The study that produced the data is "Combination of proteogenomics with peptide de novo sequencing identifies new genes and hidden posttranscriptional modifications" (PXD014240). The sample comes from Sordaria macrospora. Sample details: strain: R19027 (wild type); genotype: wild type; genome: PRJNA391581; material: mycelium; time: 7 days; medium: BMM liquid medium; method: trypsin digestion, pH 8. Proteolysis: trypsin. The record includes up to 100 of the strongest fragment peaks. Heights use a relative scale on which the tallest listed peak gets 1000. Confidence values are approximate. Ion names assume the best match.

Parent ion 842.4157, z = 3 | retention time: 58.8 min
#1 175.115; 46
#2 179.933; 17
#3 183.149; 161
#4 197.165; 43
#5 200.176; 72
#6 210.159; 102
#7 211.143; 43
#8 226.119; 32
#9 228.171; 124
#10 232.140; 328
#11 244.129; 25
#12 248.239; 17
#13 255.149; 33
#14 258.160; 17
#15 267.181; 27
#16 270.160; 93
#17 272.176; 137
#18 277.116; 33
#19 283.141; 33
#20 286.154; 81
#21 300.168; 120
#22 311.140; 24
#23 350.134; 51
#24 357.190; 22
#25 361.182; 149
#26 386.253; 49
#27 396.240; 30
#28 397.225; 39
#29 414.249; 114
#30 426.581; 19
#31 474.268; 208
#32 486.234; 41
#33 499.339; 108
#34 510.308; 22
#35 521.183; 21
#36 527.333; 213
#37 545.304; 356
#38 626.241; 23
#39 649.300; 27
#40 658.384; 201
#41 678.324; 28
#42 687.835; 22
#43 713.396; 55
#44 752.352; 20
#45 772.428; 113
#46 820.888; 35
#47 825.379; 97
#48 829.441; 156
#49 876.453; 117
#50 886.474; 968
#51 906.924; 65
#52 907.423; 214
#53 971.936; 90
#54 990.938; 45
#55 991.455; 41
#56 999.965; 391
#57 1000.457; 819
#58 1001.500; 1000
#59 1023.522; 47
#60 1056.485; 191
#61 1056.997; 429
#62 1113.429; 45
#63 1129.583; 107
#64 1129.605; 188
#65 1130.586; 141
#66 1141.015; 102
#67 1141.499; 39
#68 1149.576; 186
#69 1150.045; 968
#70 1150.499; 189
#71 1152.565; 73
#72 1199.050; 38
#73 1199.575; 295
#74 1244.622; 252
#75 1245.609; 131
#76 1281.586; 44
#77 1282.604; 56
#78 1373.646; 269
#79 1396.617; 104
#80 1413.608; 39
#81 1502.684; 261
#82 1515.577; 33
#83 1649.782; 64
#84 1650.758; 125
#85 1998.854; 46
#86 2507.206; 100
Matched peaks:
* 200.176 = a2
* 210.159 = b2-H2O
* 211.143 = b2-NH3
* 228.171 = b2
* 232.140 = y2
* 244.129 = DK internal
* 258.160 = VW-CO internal
* 272.176 = WL-CO internal
* 277.116 = FE internal
* 283.141 = YF-CO internal
* 286.154 = VW internal
* 300.168 = WL internal
* 311.140 = YF internal
* 350.134 = GEY internal
* 357.190 = WLG internal
* 361.182 = y3
* 386.253 = a3
* 396.240 = b3-H2O
* 397.225 = b3-NH3
* 414.249 = b3
* 474.268 = y4
* 486.234 = WLGE internal
* 499.339 = a4
* 510.308 = b4-NH3
* 521.183 = FEED internal
* 527.333 = b4
* 545.304 = y5
* 658.384 = y6
* 678.324 = y13-H2O²⁺
* 713.396 = b6
* 772.428 = y7
* 825.379 = y15²⁺
* 829.441 = y8
* 876.453 = b7
* 886.474 = y9
* 906.924 = y16²⁺
* 990.938 = y18-H2O²⁺
* 991.455 = y18-NH3²⁺
* 999.965 = y18²⁺
* 1001.500 = y10
* 1023.522 = b8
* 1056.485 = y19²⁺
* 1129.605 = y11
* 1141.015 = y20-NH3²⁺
* 1152.565 = b9
* 1199.050 = y21²⁺
* 1244.622 = y12
* 1373.646 = y13
* 1396.617 = b11
* 1502.684 = y14
* 1649.782 = y15
Interpretation: KVWLGEYFEEDKDGGNLALEGR (near certain)
PTMs: none; Elemental formula: C113H169N29O37; Calculated mass: 2524.2234 Da; Intensity explained: 61%; From protein: Phosphoketolase (SMACR_06396, A0A8S8ZI62); Taxon: Sordaria macrospora; Observed mass: 2524.225 Da